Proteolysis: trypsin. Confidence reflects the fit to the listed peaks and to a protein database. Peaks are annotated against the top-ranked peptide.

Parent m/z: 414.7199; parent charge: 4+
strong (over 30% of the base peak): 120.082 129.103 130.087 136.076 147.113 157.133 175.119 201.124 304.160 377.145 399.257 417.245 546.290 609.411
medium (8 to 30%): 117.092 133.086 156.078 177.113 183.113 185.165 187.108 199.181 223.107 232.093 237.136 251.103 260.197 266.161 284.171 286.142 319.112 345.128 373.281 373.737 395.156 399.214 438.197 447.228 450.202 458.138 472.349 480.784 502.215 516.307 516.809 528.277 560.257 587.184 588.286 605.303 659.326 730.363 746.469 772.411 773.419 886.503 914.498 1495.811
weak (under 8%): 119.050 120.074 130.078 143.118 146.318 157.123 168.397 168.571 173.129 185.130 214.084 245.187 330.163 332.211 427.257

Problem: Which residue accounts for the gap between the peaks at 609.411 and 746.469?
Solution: The gap equals 137.058 and corresponds to histidine (H), which has a residue mass of 137.059.

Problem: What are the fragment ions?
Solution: y1+ +K 147.11 | y2+ +I 260.20 | y3+ +L 373.28 | y4+ +V 472.35 | y5+ +H 609.41 | y6+ +H 746.47 | y6++ 373.74 | y8++ +DV 480.78 | y9++ +A 516.31 | b2+ +YS 251.10 | b4+ +GS 395.16 | y1-H2O+ 129.10 | y1-NH3+ 130.09 | b4-H2O+ 377.15 | a2+ 223.11 | internal SGS-H2O 214.08 | internal SGS 232.09 | internal VAD 286.14 | imm. Y 136.08 | y9++ isotope 516.81

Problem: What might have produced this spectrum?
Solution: YSGSMVADVHHVLIK (confidence 99%)

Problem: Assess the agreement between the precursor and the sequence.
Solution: We calculate m/z 414.7198, so the error is +0.2 ppm.

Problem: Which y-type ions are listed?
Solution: y1, y2, y3, y4, y5, y6, y8 and y9.

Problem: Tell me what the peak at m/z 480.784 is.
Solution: You are looking at y8++ at m/z 480.784, which corresponds to the last 8 residues (DVHHVLIK), charge 2+.

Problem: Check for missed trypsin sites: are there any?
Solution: No, none.